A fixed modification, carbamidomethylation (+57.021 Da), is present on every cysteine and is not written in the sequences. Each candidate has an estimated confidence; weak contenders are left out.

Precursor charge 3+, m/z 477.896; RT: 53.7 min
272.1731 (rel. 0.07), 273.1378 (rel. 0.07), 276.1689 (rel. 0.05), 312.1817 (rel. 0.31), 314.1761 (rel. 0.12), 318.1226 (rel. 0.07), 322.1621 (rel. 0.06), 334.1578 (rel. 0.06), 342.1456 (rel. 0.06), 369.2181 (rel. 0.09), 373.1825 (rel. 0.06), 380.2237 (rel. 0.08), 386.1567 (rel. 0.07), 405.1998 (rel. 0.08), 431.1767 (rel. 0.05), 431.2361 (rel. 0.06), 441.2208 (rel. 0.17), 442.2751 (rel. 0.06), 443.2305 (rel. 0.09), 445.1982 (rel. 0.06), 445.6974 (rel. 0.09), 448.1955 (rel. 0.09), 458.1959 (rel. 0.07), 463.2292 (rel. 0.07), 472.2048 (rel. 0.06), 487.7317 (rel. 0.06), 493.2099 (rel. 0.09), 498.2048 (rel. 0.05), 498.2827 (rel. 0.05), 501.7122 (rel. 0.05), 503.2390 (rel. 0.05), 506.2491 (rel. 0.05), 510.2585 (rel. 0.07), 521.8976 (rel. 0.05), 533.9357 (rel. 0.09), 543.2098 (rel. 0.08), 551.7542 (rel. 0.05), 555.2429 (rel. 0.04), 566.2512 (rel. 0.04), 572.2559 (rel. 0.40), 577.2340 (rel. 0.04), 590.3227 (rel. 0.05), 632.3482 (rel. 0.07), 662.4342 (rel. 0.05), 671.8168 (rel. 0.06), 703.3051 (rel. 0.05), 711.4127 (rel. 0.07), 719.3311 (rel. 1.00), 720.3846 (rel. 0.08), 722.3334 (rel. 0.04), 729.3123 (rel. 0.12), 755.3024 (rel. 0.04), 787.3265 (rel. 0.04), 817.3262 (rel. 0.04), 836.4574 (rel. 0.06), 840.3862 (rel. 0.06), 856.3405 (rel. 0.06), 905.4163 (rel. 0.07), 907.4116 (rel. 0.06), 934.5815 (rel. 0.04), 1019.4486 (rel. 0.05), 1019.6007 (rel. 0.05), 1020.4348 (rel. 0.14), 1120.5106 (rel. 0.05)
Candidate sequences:
1. AELVNWFMEHR, probability 0.99
Modifications: none
Calculated mass: 1430.6765 Da
Matched intensity: 44%
Observed mass: 1430.666 Da
Peak identities: {"312.1817": "y2", "441.2208": "y3", "572.2559": "y4", "719.3311": "y5", "905.4163": "y6", "1019.4486": "y7", "314.1761": "b3", "1120.5106": "b9", "555.2429": "y4-NH3", "501.7122": "y7-NH3 2+", "671.8168": "y10-H2O 2+", "510.2585": "b5-NH3", "334.1578": "int(WF)", "448.1955": "int(NWF)"}

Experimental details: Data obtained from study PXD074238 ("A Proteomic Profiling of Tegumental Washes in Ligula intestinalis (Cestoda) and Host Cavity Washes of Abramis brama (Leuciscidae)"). Washes in PBS with protease inhibitors; SDS lysis, TCEP reduction, chloroacetamide alkylation, S-Trap trypsin digestion; nano-LC on Aurora C18 column, 70-min gradient; timsTOF Pro positive-mode DDA-PASEF. Recorded for this sample: extract: PBS wash with protease inhibitors. Proteolysis: trypsin. Acquisition was done on timsTOF Pro.